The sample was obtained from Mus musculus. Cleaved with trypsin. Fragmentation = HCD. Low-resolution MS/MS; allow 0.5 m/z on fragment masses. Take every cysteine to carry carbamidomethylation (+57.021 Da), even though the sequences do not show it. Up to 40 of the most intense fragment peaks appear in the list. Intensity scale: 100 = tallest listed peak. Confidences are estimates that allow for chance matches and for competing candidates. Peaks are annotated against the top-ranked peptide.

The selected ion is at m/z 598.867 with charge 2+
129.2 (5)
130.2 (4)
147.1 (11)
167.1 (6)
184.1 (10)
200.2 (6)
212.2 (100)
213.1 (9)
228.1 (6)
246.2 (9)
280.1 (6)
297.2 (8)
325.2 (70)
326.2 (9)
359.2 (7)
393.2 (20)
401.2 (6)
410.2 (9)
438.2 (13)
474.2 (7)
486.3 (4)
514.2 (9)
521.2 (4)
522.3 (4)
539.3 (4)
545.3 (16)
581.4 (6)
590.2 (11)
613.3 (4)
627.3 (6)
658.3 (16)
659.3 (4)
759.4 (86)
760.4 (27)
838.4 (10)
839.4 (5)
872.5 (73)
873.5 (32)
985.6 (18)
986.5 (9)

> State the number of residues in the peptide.
Residue count: 11.

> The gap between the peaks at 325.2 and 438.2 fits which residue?
The spacing of 113.0 matches leucine or isoleucine (L/I), whose residue mass is 113.1.

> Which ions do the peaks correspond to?
y1 (147.1) | y2 (246.2) | y3 (359.2) | y4 (474.2) | y5 (545.3) | y6 (658.3) | y7 (759.4) | y8 (872.5) | y9 (985.6) | b2 (212.2) | b3 (325.2) | b4 (438.2) | b5 (539.3) | b8 (838.4) | y1-H2O (129.2) | y2-H2O (228.1) | b5-H2O (521.2) | a2 (184.1) | a3 (297.2) | a4 (410.2) | y6 isotope (659.3) | y7 isotope (760.4) | b8 isotope (839.4) | y8 isotope (873.5) | y9 isotope (986.5)

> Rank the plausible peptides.
PNIITLADIVK
Confidence in the match: 99%
Competing matches: none found